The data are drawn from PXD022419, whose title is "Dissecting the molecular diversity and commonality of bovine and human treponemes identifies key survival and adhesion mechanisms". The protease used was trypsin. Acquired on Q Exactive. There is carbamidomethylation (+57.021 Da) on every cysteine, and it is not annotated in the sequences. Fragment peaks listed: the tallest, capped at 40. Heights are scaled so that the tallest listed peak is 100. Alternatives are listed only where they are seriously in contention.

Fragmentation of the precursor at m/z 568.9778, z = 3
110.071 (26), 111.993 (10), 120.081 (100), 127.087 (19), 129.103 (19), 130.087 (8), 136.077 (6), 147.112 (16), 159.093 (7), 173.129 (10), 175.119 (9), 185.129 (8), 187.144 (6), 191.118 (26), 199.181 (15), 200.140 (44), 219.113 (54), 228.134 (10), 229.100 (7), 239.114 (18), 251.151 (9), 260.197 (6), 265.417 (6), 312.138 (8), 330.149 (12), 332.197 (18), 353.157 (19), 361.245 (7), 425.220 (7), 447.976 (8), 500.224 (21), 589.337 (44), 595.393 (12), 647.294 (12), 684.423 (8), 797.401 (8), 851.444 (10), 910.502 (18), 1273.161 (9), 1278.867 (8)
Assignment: THNFFVSLGIPMTLK, probability 99%
Mods: none; Precursor error: +2.7 ppm; Matched intensity: 48%; Bonds covered: 8 of 14; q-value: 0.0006; Protein match: Iron-containing alcohol dehydrogenase (TPE_1963, S5ZP92); Order not fixed by the main ion series: T1-H2, V6-I10, P11-M12
Marked peaks:
147.112 → y1
260.197 → y2
361.245 → y3
589.337 → y5
239.114 → b2
353.157 → b3
500.224 → b4
647.294 → b5
129.103 → y1-H2O
130.087 → y1-NH3
229.100 → int(PM)
312.138 → int(PMT-H2O)
330.149 → int(PMT)
110.071 → Imm-H
120.081 → Imm-F